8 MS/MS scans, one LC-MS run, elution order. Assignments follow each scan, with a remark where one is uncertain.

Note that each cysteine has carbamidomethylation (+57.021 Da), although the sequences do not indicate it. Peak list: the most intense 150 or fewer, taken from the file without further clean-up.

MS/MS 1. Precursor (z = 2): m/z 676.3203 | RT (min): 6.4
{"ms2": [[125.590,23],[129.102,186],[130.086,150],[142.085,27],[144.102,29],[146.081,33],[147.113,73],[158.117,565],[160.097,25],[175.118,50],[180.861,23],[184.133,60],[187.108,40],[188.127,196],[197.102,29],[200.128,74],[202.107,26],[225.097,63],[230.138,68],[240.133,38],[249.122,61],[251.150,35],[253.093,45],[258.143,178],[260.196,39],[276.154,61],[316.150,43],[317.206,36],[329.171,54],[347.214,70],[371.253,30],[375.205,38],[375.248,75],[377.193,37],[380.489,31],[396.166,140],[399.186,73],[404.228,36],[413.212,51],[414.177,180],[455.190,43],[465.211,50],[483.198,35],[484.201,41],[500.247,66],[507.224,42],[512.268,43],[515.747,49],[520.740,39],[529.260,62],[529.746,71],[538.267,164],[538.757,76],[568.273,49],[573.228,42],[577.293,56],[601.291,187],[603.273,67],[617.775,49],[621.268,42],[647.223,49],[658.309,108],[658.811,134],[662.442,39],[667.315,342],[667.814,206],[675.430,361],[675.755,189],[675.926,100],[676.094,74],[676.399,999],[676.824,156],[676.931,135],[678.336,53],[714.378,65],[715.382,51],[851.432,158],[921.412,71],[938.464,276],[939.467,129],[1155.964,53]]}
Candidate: EFHSHLTSHEK (prob. 0.99)
Mass error: -4.2 ppm
Explained intensity: 40%
Measured neutral mass: 1350.626 Da
Explained peaks: 147.113: y1, 276.154: y2, 413.212: y3, 500.247: y4, 601.291: y5, 714.378: y6, 851.432: y7, 938.464: y8, 538.267: y9^2, 414.177: b3, 538.757: b9^2, 603.273: b10^2, 129.102: y1-H2O, 130.086: y1-NH3, 258.143: y2-H2O, 529.260: y9-H2O^2, 396.166: b3-H2O, 483.198: b4-H2O, 921.412: b8-H2O, 529.746: b9-H2O^2, 249.122: a2, 667.315: precursor-H2O^2, 197.102: int. HS-CO, 225.097: int. HS, 251.150: int. HL, 455.190: int. TSHE, 667.814: precursor-H2O^2+i, 715.382: y6+i, 939.467: y8+i

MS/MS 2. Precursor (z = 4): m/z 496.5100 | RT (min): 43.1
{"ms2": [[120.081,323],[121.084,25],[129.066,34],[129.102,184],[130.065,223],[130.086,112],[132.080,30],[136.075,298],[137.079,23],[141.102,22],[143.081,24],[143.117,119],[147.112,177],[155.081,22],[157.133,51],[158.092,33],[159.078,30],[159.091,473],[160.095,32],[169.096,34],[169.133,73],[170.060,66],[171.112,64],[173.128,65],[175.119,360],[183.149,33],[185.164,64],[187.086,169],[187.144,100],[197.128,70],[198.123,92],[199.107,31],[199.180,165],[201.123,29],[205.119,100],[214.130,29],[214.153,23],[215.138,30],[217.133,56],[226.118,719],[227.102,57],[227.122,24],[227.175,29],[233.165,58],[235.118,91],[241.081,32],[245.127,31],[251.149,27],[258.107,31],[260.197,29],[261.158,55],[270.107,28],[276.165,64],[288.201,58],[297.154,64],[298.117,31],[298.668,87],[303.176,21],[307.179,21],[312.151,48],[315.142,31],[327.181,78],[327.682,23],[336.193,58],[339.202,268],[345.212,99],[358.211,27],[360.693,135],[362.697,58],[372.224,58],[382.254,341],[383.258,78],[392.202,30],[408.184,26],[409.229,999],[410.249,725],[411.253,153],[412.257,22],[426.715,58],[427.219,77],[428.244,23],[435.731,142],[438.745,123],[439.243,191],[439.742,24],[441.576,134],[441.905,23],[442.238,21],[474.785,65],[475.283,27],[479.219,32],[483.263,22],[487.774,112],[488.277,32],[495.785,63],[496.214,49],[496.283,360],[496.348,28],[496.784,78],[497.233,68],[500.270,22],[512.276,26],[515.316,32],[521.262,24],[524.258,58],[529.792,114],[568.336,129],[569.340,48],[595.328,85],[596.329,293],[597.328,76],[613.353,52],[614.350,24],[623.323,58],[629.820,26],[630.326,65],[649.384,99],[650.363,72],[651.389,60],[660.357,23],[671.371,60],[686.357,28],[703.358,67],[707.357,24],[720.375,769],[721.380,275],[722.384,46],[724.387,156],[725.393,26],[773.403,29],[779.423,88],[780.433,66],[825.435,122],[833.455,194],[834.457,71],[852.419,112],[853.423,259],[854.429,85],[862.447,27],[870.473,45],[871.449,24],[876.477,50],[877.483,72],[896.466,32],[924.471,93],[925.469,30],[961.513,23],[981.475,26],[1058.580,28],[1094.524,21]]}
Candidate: RGPVWQEAPQLPVDPHR as its M+1 isotope (prob. 0.80); else RGPVWQEAPQ(deam)LPVDPHR (prob. 0.10)
Measured neutral mass: 1982.011 Da (M+1 peak)
Explained peaks for the leading candidate: 175.119: y1, 409.229: y3, 205.119: y3^2, 524.258: y4, 623.323: y5, 720.375: y6, 360.693: y6^2, 833.455: y7, 961.513: y8, 1058.580: y9, 529.792: y9^2, 629.820: y11^2, 214.130: b2, 410.249: b4, 596.329: b5, 298.668: b5^2, 724.387: b6, 362.697: b6^2, 853.423: b7, 427.219: b7^2, 924.471: b8, 158.092: y1-NH3, 392.202: y3-NH3, 703.358: y6-NH3, 707.357: b6-NH3, 382.254: a4, 568.336: a5, 825.435: a7, 896.466: a8, 141.102: int. AP-CO, 155.081: int. GP, 169.096: int. AP, 169.133: int. PV-CO, 197.128: int. PV, 198.123: int. PQ-CO, 226.118: int. PQ, 235.118: int. PH, 258.107: int. QE, 297.154: int. APQ, 315.142: int. WQ, 339.202: int. PQL, 159.091: imm W, 160.095: imm W+i, 227.122: int. PQ+i, 383.258: a4+i, 411.253: b4+i, 412.257: b4+2i, 569.340: a5+i, 597.328: b5+i, 630.326: y11^2+i, 721.380: y6+i, 722.384: y6+2i, 725.393: b6+i, 834.457: y7+i, 854.429: b7+i, 925.469: b8+i

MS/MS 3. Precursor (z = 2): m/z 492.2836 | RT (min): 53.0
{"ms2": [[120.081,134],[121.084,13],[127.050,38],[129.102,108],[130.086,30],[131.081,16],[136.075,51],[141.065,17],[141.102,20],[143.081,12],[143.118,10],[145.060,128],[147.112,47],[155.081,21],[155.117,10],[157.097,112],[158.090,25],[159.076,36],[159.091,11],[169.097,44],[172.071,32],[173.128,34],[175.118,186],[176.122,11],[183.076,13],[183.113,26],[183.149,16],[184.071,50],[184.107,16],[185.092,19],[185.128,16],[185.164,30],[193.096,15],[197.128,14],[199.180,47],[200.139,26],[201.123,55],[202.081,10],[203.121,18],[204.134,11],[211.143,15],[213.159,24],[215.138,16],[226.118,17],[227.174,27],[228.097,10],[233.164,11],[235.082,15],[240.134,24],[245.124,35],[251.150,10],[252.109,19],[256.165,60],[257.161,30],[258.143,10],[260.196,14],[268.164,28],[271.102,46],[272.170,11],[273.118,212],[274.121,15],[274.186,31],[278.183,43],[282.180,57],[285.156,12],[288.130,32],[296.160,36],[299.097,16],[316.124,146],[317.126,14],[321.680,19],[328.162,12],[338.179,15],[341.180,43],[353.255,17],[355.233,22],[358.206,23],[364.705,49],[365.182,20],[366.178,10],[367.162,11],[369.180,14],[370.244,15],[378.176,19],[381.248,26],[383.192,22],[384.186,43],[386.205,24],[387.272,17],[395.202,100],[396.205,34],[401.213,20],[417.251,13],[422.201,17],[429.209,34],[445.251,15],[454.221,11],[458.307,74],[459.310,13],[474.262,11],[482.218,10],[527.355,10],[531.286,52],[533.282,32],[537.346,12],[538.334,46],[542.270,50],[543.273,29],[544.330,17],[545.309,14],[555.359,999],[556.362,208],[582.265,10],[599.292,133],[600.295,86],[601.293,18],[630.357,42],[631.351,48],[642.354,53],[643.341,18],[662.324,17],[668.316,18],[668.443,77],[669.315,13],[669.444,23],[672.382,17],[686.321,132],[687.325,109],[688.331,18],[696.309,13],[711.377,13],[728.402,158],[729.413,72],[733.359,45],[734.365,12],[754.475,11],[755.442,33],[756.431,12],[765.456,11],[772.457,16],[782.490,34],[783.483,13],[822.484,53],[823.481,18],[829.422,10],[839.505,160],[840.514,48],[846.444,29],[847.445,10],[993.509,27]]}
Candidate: (carb)-TGNIPALVR (prob. 0.99)
Mass error: -3.4 ppm
Explained intensity: 45%
Measured neutral mass: 982.553 Da
Explained peaks: 175.118: y1, 274.186: y2, 387.272: y3, 458.307: y4, 555.359: y5, 278.183: y5^2, 668.443: y6, 782.490: y7, 839.505: y8, 145.060: b1, 202.081: b2, 316.124: b3, 429.209: b4, 158.090: y1-NH3, 257.161: y2-NH3, 370.244: y3-NH3, 538.334: y5-NH3, 765.456: y7-NH3, 822.484: y8-NH3, 184.071: b2-H2O, 299.097: b3-NH3, 288.130: a3, 401.213: a4, 141.102: int. PA-CO, 169.097: int. PA, 172.071: int. GN, 183.149: int. IP-CO, 185.128: int. AL, 185.164: int. LV-CO, 211.143: int. IP, 213.159: int. LV, 282.180: int. IPA, 285.156: int. GNI, 381.248: int. PALV, 176.122: y1+i, 317.126: b3+i, 459.310: y4+i, 556.362: y5+i, 669.444: y6+i, 823.481: y8-NH3+i, 840.514: y8+i

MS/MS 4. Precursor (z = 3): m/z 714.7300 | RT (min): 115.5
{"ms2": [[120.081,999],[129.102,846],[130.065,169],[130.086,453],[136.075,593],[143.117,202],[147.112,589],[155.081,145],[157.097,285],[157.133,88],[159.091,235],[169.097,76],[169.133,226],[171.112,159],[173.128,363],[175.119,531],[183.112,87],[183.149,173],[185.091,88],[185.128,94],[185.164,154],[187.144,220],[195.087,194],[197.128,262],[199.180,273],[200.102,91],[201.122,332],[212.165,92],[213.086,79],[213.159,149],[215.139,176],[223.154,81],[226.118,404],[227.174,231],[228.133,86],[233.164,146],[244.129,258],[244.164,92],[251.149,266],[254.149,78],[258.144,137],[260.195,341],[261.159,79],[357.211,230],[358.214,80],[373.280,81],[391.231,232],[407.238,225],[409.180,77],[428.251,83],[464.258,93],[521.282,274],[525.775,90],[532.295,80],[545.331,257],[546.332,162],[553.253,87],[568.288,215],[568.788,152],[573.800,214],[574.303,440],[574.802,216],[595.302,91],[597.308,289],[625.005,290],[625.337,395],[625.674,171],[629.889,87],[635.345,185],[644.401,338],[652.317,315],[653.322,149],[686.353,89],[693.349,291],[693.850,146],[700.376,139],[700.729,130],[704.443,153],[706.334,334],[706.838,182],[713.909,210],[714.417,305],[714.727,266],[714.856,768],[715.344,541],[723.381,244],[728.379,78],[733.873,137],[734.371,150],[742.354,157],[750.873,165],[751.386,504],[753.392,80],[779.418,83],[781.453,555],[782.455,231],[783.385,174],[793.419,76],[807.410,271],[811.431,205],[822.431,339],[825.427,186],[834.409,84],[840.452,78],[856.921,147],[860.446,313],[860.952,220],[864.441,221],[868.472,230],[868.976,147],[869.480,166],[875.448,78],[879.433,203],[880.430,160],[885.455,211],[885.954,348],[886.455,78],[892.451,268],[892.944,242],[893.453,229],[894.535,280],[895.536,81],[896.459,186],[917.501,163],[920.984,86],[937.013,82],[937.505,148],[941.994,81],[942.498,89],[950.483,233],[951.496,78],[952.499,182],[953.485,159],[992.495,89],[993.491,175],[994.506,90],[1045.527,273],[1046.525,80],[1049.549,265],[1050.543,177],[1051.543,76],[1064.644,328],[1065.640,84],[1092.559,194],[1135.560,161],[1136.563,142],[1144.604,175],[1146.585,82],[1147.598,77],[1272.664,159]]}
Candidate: (carb)-ILHGGMVAQQGLLHVGDIIK (prob. 0.99)
Mass error: -4.6 ppm
Explained intensity: 34%
Measured neutral mass: 2141.168 Da
Explained peaks: 147.112: y1, 260.195: y2, 373.280: y3, 187.144: y3^2, 545.331: y5, 644.401: y6, 781.453: y7, 391.231: y7^2, 894.535: y8, 1064.644: y10, 868.472: y17^2, 937.013: y18^2, 625.005: y18^3, 157.097: b1, 407.238: b3, 464.258: b4, 521.282: b5, 652.317: b6, 751.386: b7, 822.431: b8, 950.483: b9, 1135.560: b11, 568.288: b11^2, 885.455: b17^2, 941.994: b18^2, 130.086: y1-NH3, 129.102: a1, 714.727: precursor^3, 409.180: int. HVGD, 546.332: y5+i, 568.788: b11^2+i, 625.337: y18^3+i, 625.674: y18^3+2i, 653.322: b6+i, 782.455: y7+i, 868.976: y17^2+i, 869.480: y17^2+2i, 885.954: b17^2+i, 886.455: b17^2+2i, 895.536: y8+i, 942.498: b18^2+i, 1065.640: y10+i, 1136.563: b11+i

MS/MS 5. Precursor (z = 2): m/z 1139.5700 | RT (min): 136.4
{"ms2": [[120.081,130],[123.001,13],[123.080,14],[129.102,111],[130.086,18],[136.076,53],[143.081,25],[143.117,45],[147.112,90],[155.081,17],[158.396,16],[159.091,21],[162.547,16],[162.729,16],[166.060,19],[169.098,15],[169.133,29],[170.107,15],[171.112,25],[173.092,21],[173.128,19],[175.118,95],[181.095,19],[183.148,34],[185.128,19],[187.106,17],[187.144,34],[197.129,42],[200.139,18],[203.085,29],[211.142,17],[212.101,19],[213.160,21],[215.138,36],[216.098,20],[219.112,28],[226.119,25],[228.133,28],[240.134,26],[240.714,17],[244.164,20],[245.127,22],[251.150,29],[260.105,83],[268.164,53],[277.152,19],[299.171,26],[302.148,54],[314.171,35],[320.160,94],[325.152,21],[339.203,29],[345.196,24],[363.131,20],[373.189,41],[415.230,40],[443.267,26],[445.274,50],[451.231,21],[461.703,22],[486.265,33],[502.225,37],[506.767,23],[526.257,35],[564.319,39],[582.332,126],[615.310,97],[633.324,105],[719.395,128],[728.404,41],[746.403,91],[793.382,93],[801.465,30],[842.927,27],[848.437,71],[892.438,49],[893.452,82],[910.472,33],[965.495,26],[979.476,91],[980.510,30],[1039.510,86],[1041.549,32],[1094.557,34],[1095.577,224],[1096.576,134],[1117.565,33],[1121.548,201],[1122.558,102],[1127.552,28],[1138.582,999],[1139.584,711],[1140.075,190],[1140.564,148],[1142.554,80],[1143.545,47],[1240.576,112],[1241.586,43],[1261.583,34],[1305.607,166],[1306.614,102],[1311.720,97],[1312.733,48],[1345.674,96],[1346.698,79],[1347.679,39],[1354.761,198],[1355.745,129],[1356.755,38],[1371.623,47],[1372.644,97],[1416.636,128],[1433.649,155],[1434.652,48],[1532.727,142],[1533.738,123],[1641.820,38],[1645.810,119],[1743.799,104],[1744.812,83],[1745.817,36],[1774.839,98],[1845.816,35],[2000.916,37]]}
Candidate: FATLAELVQYYMEHHGQLK (prob. 0.99)
Mass error: +0.1 ppm
Explained intensity: 31%
Measured neutral mass: 2277.125 Da
Explained peaks: 147.112: y1, 445.274: y4, 582.332: y5, 719.395: y6, 848.437: y7, 979.476: y8, 1142.554: y9, 1305.607: y10, 1433.649: y11, 1532.727: y12, 1645.810: y13, 1774.839: y14, 219.112: b2, 320.160: b3, 633.324: b6, 746.403: b7, 129.102: y1-H2O, 130.086: y1-NH3, 1416.636: y11-NH3, 302.148: b3-H2O, 415.230: b4-H2O, 486.265: b5-H2O, 615.310: b6-H2O, 728.404: b7-H2O, 2000.916: b17-H2O, 299.171: int. GQL, 314.171: int. LAE, 120.081: imm F, 136.076: imm Y, 1306.614: y10+i, 1434.652: y11+i, 1533.738: y12+i

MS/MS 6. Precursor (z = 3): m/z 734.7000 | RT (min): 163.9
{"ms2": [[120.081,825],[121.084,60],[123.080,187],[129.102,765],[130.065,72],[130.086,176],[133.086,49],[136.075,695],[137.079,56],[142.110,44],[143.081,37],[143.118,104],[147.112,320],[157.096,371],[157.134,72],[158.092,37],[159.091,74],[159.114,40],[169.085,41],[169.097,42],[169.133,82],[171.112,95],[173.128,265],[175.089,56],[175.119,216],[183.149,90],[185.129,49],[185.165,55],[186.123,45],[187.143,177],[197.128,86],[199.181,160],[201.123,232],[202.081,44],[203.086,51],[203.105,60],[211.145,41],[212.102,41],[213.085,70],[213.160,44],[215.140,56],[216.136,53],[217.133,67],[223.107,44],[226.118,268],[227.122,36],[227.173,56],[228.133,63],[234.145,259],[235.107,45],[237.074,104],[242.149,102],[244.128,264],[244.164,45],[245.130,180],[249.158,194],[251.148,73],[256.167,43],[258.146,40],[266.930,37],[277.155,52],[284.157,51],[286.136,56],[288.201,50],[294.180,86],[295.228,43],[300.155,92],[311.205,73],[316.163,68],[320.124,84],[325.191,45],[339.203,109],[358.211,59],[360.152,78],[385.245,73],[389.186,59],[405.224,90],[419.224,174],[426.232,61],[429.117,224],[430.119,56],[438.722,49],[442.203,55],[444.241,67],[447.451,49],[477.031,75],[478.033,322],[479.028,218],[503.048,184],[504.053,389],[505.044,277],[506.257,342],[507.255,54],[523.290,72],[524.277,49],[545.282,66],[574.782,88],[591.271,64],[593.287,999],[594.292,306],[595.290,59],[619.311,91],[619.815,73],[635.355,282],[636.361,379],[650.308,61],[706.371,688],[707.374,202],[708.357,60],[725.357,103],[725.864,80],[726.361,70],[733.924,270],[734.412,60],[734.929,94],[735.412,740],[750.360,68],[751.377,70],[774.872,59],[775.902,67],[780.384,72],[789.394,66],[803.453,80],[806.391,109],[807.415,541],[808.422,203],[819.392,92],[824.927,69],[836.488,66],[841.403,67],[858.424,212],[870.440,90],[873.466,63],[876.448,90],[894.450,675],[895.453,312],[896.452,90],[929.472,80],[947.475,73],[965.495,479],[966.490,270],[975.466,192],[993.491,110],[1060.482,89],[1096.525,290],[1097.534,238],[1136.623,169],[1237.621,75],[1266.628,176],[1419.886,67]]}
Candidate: GVSLSSYLEGLMASTISSNASK (prob. 0.99)
Mass error: -4.7 ppm
Explained intensity: 53%
Measured neutral mass: 2201.078 Da
Explained peaks: 147.112: y1, 234.145: y2, 419.224: y4, 506.257: y5, 593.287: y6, 706.371: y7, 894.450: y9, 965.495: y10, 1096.525: y11, 1266.628: y13, 157.096: b2, 244.128: b3, 444.241: b5, 807.415: b8, 993.491: b10, 1237.621: b12, 130.086: y1-NH3, 876.448: y9-H2O, 438.722: y9-H2O^2, 947.475: y10-H2O, 226.118: b3-H2O, 339.203: b4-H2O, 426.232: b5-H2O, 975.466: b10-H2O, 129.102: a2, 216.136: a3, 143.118: int. GL-CO, 171.112: int. GL, 173.128: int. SL-CO, 175.089: int. MA-CO, 187.143: int. TI-CO, 197.128: int. TI-H2O, 201.123: int. SL, 202.081: int. SN, 203.086: int. MA, 215.140: int. TI, 245.130: int. LM, 249.158: int. YL-CO, 277.155: int. YL, 300.155: int. LEG, 360.152: int. SSNA, 136.075: imm Y, 137.079: imm Y+i, 227.122: b3-H2O+i, 594.292: y6+i, 595.290: y6+2i, 707.374: y7+i, 808.422: b8+i, 895.453: y9+i, 896.452: y9+2i, 966.490: y10+i, 1097.534: y11+i

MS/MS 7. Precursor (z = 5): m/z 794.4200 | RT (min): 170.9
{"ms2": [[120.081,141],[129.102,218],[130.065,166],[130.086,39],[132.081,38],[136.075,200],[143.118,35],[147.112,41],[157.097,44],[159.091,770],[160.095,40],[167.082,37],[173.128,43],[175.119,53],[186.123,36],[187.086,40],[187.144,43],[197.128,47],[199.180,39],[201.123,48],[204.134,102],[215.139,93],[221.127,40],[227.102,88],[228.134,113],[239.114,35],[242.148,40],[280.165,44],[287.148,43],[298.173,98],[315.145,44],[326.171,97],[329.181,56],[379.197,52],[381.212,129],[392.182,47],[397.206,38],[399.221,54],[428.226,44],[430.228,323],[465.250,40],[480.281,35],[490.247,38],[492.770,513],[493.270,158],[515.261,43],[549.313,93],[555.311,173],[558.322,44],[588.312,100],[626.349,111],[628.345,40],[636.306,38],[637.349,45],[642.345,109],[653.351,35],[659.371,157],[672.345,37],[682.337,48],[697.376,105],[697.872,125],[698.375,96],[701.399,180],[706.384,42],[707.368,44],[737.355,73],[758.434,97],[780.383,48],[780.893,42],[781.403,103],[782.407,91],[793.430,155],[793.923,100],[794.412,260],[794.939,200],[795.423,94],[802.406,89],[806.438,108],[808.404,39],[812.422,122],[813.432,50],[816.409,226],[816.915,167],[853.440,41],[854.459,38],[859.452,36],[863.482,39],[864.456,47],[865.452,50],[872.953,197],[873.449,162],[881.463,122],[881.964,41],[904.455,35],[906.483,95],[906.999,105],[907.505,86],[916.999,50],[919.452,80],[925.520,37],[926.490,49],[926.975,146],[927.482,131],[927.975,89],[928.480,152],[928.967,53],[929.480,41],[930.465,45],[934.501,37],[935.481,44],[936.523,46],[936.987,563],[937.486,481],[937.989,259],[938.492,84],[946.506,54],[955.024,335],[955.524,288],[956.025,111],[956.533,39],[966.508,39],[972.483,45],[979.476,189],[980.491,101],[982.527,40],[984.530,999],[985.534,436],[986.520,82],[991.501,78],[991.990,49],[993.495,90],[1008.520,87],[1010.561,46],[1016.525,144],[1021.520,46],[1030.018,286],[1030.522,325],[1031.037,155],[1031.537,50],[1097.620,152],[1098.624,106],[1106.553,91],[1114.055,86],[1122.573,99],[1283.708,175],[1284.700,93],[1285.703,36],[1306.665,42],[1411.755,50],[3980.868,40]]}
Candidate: KNTPFLYDLVMTHALQWPSLTVQWLPEVTKPEGK as its M+1 isotope (prob. 0.90)
Explained intensity: 69%
Measured neutral mass: 3967.064 Da (M+1 peak)
Explained peaks: 147.112: y1, 204.134: y2, 430.228: y4, 558.322: y5, 659.371: y6, 758.434: y7, 984.530: y9, 492.770: y9^2, 1097.620: y10, 549.313: y10^2, 1283.708: y11, 642.345: y11^2, 1411.755: y12, 706.384: y12^2, 806.438: y14^2, 906.483: y16^2, 955.024: y17^2, 221.127: b4^2, 588.312: b5, 701.399: b6, 864.456: b7, 979.476: b8, 490.247: b8^2, 816.409: b14^2, 872.953: b15^2, 936.987: b16^2, 1030.018: b17^2, 129.102: y1-H2O, 130.086: y1-NH3, 186.123: y2-H2O, 966.508: y9-H2O, 697.376: y12-H2O^2, 697.872: y12-NH3^2, 854.459: y15-NH3^2, 946.506: y17-NH3^2, 928.480: b16-NH3^2, 1021.520: b17-NH3^2, 173.128: int. SL-CO, 187.144: int. LT-CO, 197.128: int. LT-H2O, 201.123: int. SL, 215.139: int. LT, 227.102: int. PE, 228.134: int. VQ, 239.114: int. TH, 242.148: int. LQ, 280.165: int. PSL-H2O, 287.148: int. QW-CO, 298.173: int. PSL, 315.145: int. QW, 326.171: int. PEV, 329.181: int. TVQ, 392.182: int. LYD, 399.221: int. PSLT, 428.226: int. LQW, 515.261: int. TVQW, 555.311: int. PEVTK, 626.349: int. PSLTVQ, 120.081: imm F, 136.075: imm Y, 159.091: imm W, 160.095: imm W+i, 493.270: y9^2+i, 698.375: y12-NH3^2+i, 816.915: b14^2+i, 873.449: b15^2+i, 937.486: b16^2+i, 937.989: b16^2+2i, 938.492: b16^2+3i, 955.524: y17^2+i, 956.025: y17^2+2i, 956.533: y17^2+3i, 985.534: y9+i, 1030.522: b17^2+i, 1098.624: y10+i, 1284.700: y11+i, 1285.703: y11+2i

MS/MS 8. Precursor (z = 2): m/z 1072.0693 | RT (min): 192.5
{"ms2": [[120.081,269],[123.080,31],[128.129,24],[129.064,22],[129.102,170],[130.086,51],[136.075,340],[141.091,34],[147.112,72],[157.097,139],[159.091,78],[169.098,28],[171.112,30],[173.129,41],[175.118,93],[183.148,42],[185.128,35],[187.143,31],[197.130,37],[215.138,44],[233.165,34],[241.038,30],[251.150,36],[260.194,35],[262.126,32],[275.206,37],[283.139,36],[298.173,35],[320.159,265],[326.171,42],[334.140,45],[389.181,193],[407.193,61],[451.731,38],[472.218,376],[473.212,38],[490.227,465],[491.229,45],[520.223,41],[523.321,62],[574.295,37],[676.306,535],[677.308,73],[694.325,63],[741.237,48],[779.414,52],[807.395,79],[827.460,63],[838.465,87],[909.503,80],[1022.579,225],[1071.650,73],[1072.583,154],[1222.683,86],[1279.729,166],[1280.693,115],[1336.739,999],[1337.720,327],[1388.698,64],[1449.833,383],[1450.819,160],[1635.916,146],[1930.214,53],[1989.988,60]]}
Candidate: (carb)-LYSTWIGGSILASLDTFKK (prob. 0.99)
Mass error: -5.6 ppm
Explained intensity: 68%
Measured neutral mass: 2142.124 Da
Explained peaks: 147.112: y1, 275.206: y2, 523.321: y4, 838.465: y7, 909.503: y8, 1022.579: y9, 1222.683: y11, 1279.729: y12, 1336.739: y13, 1449.833: y14, 1635.916: y15, 157.097: b1, 320.159: b2, 407.193: b3, 694.325: b5, 807.395: b6, 130.086: y1-NH3, 389.181: b3-H2O, 490.227: b4-H2O, 676.306: b5-H2O, 129.102: a1, 171.112: int. IG, 185.128: int. LA, 120.081: imm F, 136.075: imm Y, 159.091: imm W, 491.229: b4-H2O+i, 677.308: b5-H2O+i

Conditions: Taxonomy: Homo sapiens. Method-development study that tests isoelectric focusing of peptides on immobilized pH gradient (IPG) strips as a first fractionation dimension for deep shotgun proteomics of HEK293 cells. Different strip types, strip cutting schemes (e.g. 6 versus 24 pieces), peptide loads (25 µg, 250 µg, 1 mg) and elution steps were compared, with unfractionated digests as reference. Enzyme used for proteolysis: trypsin. Note that fragmentation was by HCD.